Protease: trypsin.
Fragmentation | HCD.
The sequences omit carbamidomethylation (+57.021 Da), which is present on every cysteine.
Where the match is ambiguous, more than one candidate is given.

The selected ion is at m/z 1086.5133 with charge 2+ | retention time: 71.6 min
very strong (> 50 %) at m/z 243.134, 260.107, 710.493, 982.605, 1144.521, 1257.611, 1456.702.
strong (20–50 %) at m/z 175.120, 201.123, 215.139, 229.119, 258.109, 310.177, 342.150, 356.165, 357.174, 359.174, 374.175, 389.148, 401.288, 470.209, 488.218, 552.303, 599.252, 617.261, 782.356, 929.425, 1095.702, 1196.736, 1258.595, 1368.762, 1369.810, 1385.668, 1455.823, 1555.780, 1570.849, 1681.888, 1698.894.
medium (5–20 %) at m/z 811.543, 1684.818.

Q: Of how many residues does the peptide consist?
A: Peptide length = 18 residues.

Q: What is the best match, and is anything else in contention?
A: EVMQEVAQLSQFDDELYK
Confidence: 99%

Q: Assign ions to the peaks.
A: a_2 at 201.12 | b_2 at 229.12 | y_2 at 310.18 | b_3-H2O at 342.15 | VMQ internal at 359.17 | MQE internal at 389.15 | b_4-H2O at 470.21 | b_4 at 488.22 | y_4 at 552.30 | b_5-H2O at 599.25 | b_5 at 617.26 | y_6 at 782.36 | y_7 at 929.43 | y_9 at 1144.52 | y_10 at 1257.61 | y_11 at 1385.67 | y_12 at 1456.70 | y_13 at 1555.78 | y_14 at 1684.82
Another precursor seems to contribute: ELMVQDSGDTIGNTPLVLLR/2 at m/z 1086.08, with y_1 at 175.12 | b_2 at 243.13 | b_3 at 374.18 | y_3 at 401.29 | y_6 at 710.49 | y_7 at 811.54 | y_9 at 982.61 | y_11 at 1196.74 | y_14 at 1455.82 | y_15 at 1570.85